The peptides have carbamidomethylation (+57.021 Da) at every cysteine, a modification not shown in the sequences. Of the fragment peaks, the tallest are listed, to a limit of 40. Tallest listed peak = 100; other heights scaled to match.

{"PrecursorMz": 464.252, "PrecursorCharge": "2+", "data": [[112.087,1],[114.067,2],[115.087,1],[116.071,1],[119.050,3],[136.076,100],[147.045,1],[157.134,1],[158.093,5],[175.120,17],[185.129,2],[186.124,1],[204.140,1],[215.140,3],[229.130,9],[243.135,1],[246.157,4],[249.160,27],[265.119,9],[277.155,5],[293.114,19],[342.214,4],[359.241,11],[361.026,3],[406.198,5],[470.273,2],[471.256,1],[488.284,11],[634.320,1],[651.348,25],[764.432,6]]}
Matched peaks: no ion series assigned
Possible identities: no reliable match
Observed mass: 926.489 Da

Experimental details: Sample from Mus musculus.